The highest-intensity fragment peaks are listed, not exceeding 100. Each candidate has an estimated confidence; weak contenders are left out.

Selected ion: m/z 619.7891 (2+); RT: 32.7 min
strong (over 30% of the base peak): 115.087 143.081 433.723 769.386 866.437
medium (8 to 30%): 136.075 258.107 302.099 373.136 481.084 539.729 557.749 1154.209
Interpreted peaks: 115.087 a2; 136.075 Y immonium; 143.081 b2; 258.107 b3; 302.099 internal-ADD; 373.136 b4; 433.723 y7^2; 769.386 y6; 866.437 y7
Plausible peptides:
1) AADDPSMYQLK: good
Elemental formula: C53H83N13O19S
Monoisotopic mass: 1237.5649 Da
Backbone bonds with an ion: 4 of 10

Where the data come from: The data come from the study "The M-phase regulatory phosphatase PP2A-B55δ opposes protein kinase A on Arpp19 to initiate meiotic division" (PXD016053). Derived from Xenopus laevis. Proteins trypsin-digested overnight, desalted on ZipTip C18; nanoLC (50 cm PepMap C18, 98 min gradient) on Q Exactive Plus, full scan 70,000 resolution, HCD Top20 data-dependent MS/MS. The enzyme used for digestion was trypsin. These spectra were measured on Q Exactive Plus.